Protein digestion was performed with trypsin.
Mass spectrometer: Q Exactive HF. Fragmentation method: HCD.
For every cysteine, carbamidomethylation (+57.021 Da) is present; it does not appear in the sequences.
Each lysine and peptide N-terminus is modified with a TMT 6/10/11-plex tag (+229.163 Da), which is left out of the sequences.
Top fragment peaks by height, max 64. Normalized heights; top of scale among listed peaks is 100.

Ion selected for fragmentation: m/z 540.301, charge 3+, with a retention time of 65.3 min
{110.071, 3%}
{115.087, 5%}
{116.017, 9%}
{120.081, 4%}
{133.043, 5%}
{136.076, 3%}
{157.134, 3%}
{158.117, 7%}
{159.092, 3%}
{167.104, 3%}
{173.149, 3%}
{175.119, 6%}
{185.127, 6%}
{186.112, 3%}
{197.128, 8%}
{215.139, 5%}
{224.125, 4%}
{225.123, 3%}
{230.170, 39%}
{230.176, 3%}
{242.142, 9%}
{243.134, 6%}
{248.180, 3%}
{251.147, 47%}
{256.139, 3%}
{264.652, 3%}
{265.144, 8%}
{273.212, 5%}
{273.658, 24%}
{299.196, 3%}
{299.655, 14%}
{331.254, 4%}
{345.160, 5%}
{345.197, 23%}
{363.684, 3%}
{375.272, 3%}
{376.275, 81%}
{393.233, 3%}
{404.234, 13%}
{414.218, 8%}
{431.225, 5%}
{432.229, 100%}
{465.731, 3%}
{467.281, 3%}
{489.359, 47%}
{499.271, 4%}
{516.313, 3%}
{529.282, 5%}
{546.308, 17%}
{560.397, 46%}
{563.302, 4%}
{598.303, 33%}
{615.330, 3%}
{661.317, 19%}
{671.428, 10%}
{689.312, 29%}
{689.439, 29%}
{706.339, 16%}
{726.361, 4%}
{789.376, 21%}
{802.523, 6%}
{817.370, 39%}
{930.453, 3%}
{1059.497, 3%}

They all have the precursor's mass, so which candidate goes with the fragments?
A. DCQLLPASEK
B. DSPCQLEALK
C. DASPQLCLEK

B, sequence DSPCQLEALK. How many b and y ions match? 2 for A, 12 for B and 2 for C.

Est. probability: 0.99
Interpreted peaks: b_2 (432.23), y_1 (376.28), y_2 (489.36), y_3 (560.40), b_5 (817.37), whole tag (230.17), y_4 (689.44), b_4 (689.31), b_1 (345.20), a_5 (789.38), a_4 (661.32), a_2 (404.23), y_4-H2O (671.43), b_2-H2O (414.22), y_5 (802.52), internal-LE (243.13), internal-AL (185.13), b_3 (529.28), imm C(cam) (133.04), internal-LE-CO (215.14), internal-AL-CO (157.13), b_7 (1059.50), b_6 (930.45), internal-LE-H2O (225.12)